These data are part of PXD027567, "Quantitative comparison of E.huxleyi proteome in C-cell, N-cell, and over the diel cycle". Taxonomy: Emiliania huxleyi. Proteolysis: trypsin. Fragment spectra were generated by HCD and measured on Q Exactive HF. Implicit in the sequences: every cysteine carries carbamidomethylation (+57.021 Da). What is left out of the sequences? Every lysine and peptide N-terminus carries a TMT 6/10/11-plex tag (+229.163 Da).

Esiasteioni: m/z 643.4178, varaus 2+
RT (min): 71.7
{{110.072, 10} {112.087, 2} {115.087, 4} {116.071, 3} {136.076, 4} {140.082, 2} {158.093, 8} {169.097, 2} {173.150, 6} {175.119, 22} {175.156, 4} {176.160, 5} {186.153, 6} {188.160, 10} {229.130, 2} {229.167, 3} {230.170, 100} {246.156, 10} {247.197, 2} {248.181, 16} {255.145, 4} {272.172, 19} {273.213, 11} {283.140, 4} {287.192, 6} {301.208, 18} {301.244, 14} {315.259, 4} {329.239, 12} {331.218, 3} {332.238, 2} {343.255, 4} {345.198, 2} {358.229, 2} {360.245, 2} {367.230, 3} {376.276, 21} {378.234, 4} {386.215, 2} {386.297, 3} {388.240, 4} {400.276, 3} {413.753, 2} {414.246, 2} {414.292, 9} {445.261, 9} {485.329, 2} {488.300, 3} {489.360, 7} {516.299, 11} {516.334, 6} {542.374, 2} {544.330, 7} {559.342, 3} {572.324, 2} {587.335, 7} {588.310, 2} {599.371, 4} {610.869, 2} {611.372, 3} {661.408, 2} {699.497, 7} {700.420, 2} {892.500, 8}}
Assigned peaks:
- 376.276: y1
- 489.360: y2
- 699.497: y4
- 287.192: b1
- 388.240: b2
- 516.299: b3
- 587.335: b4
- 360.245: a2
- 488.300: a3
- 559.342: a4
- 230.170: intact tag
Call: GTQAPLIK (0.90)
Modified residues: only the fixed ones
Molecular formula: C53[13C]8H106N12[15N]2O15
Precursor mass error: +3.1 ppm
Matched intensity: 36%
Source protein: Adenylate kinase (EMIHUDRAFT_444171, R1CAB2)
Protein positions: 40-47
Protein's organism: Emiliania huxleyi
Observed mass: 1284.821 Da